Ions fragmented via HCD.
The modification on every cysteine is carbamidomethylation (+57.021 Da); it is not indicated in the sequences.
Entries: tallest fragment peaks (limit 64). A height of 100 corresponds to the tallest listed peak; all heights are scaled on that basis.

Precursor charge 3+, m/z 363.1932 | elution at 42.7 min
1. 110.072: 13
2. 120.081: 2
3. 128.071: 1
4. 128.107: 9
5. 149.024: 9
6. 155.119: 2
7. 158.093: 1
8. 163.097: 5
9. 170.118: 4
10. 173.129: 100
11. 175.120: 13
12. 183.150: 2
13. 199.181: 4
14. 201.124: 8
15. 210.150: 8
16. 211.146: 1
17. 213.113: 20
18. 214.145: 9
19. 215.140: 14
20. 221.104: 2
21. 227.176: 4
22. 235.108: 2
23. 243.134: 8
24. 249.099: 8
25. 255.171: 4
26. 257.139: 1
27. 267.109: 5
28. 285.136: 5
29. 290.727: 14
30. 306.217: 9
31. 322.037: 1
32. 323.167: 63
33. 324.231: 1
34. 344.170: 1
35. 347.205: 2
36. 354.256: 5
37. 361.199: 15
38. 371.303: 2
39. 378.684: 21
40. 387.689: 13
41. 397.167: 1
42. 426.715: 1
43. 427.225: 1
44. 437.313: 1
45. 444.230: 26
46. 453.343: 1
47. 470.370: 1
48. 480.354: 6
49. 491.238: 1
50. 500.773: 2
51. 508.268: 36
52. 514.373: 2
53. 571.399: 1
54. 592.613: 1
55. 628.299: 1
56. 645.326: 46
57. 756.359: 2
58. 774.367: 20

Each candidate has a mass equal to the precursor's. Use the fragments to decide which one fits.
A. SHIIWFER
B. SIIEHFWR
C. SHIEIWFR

B fits best. A count of matched b and y ions gives 2 for A, 10 for B and 3 for C.

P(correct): 0.99
Annotated peaks:
173.129 a2
323.167 y4^2
645.326 y4
508.268 y3
444.230 y6^2
378.684 y5-H2O^2
774.367 y5
361.199 y2
215.140 internal IE-CO
387.689 y5^2
175.120 y1
110.072 Imm-H
201.124 b2
249.099 internal EH-H2O
243.134 internal IE
267.109 internal EH
285.136 internal HF
227.176 internal II
199.181 internal II-CO
756.359 y5-H2O
120.081 Imm-F
500.773 y7^2
491.238 y3-NH3
257.139 internal HF-CO
628.299 y4-NH3
344.170 y2-NH3
158.093 y1-NH3